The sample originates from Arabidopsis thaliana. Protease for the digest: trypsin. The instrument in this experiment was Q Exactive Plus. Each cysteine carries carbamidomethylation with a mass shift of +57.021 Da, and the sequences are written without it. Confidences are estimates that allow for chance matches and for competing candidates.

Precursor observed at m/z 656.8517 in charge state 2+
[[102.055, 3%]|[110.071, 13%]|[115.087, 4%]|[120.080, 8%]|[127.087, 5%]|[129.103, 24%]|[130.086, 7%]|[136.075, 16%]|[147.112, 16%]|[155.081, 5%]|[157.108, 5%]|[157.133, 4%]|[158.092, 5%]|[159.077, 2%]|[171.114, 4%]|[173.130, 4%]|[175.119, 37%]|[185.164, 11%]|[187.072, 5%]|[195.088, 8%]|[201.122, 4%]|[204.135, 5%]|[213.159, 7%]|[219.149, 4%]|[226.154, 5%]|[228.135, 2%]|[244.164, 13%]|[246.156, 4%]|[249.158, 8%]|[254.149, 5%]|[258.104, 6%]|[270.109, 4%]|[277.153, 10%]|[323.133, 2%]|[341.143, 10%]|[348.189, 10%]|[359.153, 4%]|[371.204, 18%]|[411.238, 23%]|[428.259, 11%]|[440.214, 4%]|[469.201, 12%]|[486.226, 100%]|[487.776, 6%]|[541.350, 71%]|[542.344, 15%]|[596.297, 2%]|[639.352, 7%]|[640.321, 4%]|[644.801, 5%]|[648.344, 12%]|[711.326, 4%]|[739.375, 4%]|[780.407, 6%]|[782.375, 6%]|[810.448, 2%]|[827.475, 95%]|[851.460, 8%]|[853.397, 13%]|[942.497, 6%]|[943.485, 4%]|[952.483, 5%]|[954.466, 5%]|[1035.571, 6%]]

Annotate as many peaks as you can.
y1 +R	175.119
y2 +A	246.156
y8	827.475
y9 +D	942.497
b3 +RVD	371.204
b4 +D	486.226
b7 +PGV	739.375
b9 +SQ	954.466
y1-H2O	157.108
y1-NH3	158.092
y8-NH3	810.448
b4-NH3	469.201
precursor-NH3²⁺	648.344
int. PG-CO	127.087
int. PG	155.081
int. PGV	254.149
int. DPG	270.109

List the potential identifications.
RVDDPGVSQLAR (prob. 0.99)